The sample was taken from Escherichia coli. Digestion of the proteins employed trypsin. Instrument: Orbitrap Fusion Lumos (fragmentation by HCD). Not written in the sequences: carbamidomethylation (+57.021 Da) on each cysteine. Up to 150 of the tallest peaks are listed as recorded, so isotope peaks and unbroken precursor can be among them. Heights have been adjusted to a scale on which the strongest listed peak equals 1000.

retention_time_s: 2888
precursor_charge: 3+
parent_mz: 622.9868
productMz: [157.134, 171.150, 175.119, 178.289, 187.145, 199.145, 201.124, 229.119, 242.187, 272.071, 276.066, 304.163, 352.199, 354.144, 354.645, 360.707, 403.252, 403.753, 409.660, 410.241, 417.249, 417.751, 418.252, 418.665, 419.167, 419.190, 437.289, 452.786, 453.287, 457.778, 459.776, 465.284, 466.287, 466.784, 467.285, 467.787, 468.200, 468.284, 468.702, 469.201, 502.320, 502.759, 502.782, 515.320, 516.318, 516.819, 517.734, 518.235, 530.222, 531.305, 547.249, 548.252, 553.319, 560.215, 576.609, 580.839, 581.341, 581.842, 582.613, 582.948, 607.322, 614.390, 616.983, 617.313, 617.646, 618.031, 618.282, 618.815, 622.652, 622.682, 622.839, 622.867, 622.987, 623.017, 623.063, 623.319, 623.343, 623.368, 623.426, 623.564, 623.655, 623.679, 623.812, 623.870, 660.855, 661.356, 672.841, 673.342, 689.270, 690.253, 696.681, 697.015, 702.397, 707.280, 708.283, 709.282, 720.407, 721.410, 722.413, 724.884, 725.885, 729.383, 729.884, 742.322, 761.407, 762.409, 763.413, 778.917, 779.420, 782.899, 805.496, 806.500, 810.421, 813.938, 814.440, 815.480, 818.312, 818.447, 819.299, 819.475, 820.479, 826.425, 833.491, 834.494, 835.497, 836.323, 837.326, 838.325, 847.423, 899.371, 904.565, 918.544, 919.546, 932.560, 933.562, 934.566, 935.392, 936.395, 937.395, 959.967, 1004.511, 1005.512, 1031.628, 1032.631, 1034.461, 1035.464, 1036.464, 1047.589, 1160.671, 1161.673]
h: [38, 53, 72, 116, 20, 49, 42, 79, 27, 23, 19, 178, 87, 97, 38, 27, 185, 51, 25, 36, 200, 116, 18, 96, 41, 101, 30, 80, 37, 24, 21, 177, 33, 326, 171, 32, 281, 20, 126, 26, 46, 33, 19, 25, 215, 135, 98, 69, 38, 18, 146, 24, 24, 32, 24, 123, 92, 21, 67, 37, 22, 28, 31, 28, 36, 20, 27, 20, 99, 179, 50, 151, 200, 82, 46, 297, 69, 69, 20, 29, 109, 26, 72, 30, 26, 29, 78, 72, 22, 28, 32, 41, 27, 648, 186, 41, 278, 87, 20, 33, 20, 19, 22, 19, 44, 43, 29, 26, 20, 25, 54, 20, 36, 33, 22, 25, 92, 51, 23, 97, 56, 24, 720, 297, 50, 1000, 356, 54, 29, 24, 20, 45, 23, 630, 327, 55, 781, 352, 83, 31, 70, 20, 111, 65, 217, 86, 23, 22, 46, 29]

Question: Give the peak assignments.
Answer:
y1+	175.119
y2+	304.163
y3+	419.190
y4+	547.249
y5+	707.280
y5++	354.144
y6+	836.323
y6++	418.665
y7+	935.392
y7++	468.200
y8+	1034.461
y8++	517.734
b3+	352.199
b4+	465.284
b7+	720.407
b7++	360.707
b8+	833.491
b8++	417.249
b9+	932.560
b9++	466.784
b10+	1031.628
b10++	516.318
b11+	1160.671
b11++	580.839
b12++	660.855
b13++	724.884
y4-NH3+	530.222
y5-H2O+	689.270
y5-NH3+	690.253
y6-H2O+	818.312
y6-NH3+	819.299
y6-H2O++	409.660
b7-H2O+	702.397
b8-H2O+	815.480
b9-H2O++	457.778
a2+	187.145
a4+	437.289
a8+	805.496
a9+	904.565
precursor-H2O+++	616.983
precursor+++	622.987
int VV-CO	171.150
int VV	199.145
int VE-CO	201.124
int VE	229.119
int PTGIV	468.284
y5++ 13C	354.645
b8++ 13C	417.751
b8++ 13C2	418.252
y6++ 13C	419.167
b4+ 13C	466.287
b9++ 13C	467.285
b9++ 13C2	467.787
y7++ 13C	468.702
y7++ 13C2	469.201
b10++ 13C	516.819
y8++ 13C	518.235
y4+ 13C	548.252
b11++ 13C	581.341
b11++ 13C2	581.842
precursor-H2O+++ 13C	617.313
precursor-H2O+++ 13C2	617.646
precursor+++ 13C	623.319
b12++ 13C	661.356
y5+ 13C	708.283
y5+ 13C2	709.282
b7+ 13C	721.410
b7+ 13C2	722.413
a8+ 13C	806.500
b8+ 13C	834.494
b8+ 13C2	835.497
y6+ 13C	837.326
y6+ 13C2	838.325
b9+ 13C	933.562
b9+ 13C2	934.566
y7+ 13C	936.395
y7+ 13C2	937.395
b10+ 13C	1032.631
y8+ 13C	1035.464
y8+ 13C2	1036.464
b11+ 13C	1161.673

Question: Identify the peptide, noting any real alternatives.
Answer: {"ITHLPTGIVVECQDER": "99%"}